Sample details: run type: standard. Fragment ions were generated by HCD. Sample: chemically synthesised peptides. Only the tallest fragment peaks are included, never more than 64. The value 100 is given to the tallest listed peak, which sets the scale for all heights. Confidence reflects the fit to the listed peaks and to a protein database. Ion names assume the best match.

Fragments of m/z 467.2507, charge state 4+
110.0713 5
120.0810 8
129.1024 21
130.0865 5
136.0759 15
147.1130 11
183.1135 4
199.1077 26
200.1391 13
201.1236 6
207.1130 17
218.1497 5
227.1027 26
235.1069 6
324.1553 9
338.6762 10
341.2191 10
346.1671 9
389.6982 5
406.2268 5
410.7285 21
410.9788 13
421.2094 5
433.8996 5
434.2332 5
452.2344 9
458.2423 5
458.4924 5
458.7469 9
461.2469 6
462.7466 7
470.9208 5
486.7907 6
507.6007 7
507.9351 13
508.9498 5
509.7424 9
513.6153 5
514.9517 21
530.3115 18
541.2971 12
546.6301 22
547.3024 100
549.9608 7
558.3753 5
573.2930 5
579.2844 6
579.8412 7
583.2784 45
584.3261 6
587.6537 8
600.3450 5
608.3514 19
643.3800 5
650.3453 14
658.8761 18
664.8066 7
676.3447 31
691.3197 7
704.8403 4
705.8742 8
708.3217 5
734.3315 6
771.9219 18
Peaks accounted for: {"y1+ +K": 147.1130, "y3+ +PP": 341.2191, "y8++": 486.7907, "y9++ +S": 530.3115, "y10++ +V": 579.8412, "y11++ +G": 608.3514, "y12++ +T": 658.8761, "y14++ +PE": 771.9219, "y14+++": 514.9517, "y15+++ +P": 547.3024, "y15++++": 410.7285, "b2+ +PE": 227.1027, "b3+ +P": 324.1553, "b4+ +P": 421.2094, "b7+ +ETG": 708.3217, "y1-H2O+": 129.1024, "y1-NH3+": 130.0865, "a2+": 199.1077, "precursor-H2O++++": 462.7466, "immonium H": 110.0713, "y15++++ 13C": 410.9788}
Proposed peptide: PEPPETGVSHLRPQPPK (confidence 99%)
Mods: none; Monoisotopic mass: 1864.9795 Da; Bonds covered: 10 of 16; Order taken from the database: P1-E2, H10-Q14